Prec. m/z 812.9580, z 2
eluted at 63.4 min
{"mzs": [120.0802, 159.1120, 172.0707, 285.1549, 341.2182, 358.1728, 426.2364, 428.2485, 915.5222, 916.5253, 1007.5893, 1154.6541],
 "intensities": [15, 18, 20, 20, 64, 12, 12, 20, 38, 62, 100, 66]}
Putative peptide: SVNGIFPQLQLSPPK, probability 0.90
Modifications: none; Formula: C75H121N19O21; Calculated monoisotopic mass: 1623.8984 Da; Share of listed intensity explained: 78%; Bond coverage: 5 of 14; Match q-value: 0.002; From protein: N-alpha-acetyltransferase 35, NatC auxiliary subunit (MAK10, Q02197); Species: Saccharomyces cerevisiae; Precursor neutral mass: 1623.901 Da; Residues the ladder does not order: S1-G4, P7-L11, P13-K15
Peak assignments:
  120.0802 immonium F
  159.1120 a2
  172.0707 internal NG
  285.1549 internal NGI
  341.2182 y3
  358.1728 b4
  426.2364 internal QLSP
  428.2485 y4
  1007.5893 y9
  1154.6541 y10

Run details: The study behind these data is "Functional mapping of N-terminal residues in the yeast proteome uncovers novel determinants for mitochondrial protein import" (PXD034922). The specimen is from Saccharomyces cerevisiae. Sample details: strain: BY4741; material: cells; genotype: MAK3-protein A tagged; treatment: bait Mak3p (NatC); extract: IgG affinity purification of translating ribosomes (sel-TRAP). Peptides were generated by digestion with trypsin. The mass spectrometer used was Q Exactive, with HCD as the fragmentation method.